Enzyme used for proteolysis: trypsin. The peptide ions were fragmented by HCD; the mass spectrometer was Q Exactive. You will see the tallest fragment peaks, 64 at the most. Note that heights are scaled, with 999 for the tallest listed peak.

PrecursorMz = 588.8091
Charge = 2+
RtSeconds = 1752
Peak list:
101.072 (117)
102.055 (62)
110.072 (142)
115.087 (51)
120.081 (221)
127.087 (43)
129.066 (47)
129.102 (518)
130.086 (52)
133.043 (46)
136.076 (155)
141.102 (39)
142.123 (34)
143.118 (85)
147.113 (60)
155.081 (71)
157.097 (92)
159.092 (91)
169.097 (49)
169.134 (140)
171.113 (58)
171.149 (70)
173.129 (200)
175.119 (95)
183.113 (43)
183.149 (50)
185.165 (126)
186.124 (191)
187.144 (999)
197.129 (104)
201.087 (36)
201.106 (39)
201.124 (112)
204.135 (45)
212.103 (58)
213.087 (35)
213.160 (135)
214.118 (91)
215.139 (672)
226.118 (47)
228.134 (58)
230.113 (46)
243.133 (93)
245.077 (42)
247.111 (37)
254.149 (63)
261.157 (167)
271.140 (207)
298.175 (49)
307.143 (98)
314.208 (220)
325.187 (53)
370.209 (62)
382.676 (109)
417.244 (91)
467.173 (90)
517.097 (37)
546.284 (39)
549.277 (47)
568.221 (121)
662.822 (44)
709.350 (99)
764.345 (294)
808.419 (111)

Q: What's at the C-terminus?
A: Lysine, symbol K.

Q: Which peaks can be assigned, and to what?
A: 147.113: y1, 307.143: y2, 467.173: y3, 568.221: y4, 764.345: y6, 382.676: y6++, 215.139: b2, 314.208: b3, 129.102: y1-H2O, 130.086: y1-NH3, 197.129: b2-H2O, 187.144: a2, 298.175: PVT internal, 133.043: C(cam) immonium

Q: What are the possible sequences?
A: TIVVPVTC(cam)C(cam)K, probability 99%

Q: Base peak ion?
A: Peak m/z 187.144 -> a2: the first 2 residues (TI), charge 1+, minus CO.

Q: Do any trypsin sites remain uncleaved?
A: No missed sites.

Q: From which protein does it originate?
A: Tetraspanin (BOX15_Mlig020731g1, A0A267EG05), residues 201 to 210 (not unique: other genes encoding it, 4).